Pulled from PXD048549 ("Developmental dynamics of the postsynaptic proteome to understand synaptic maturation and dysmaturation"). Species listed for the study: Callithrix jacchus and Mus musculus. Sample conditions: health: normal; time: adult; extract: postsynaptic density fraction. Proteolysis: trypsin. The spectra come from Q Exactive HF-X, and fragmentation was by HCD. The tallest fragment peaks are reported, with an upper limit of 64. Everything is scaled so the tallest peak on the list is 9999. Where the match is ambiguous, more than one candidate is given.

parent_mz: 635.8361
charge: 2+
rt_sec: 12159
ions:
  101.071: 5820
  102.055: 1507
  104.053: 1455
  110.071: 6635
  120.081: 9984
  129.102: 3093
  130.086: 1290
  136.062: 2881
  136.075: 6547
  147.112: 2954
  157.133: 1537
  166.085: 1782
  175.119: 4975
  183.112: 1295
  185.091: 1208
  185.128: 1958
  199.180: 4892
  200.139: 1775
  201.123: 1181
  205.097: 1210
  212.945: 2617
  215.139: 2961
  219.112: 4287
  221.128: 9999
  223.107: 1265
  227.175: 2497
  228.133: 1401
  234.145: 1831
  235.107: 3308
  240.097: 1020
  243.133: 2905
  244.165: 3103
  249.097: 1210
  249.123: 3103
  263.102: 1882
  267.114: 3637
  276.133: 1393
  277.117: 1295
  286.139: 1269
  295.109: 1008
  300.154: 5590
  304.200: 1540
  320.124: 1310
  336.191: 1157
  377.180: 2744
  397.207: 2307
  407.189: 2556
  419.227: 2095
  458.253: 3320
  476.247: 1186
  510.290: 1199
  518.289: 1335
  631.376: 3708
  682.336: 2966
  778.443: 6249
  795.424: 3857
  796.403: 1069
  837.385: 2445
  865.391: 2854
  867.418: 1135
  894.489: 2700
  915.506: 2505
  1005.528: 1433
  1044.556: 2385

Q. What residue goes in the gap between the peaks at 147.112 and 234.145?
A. The residue matching the gap of 87.033 is serine (S), residue mass 87.032.

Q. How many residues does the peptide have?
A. It has 11 residues.

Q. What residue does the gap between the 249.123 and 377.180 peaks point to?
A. Here the gap is 128.057, a match for glutamine (Q) with its residue mass of 128.059.

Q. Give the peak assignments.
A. immonium Q (101.07), immonium F (120.08), y1-H2O (129.10), y1-NH3 (130.09), immonium Y (136.08), y1 (147.11), a2 (221.13), y2 (234.15), b2 (249.12), internal-LGD (286.14), b3 (377.18), y3 (397.21), b4 (476.25), y4 (510.29), y6 (682.34), y7 (795.42), y8 (894.49), y9-NH3 (1005.53)

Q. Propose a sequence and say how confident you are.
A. TFQVLGDIYSK, probability 99%

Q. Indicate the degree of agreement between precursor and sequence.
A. Theoretical m/z = 635.8375, thus error = -2.2 ppm.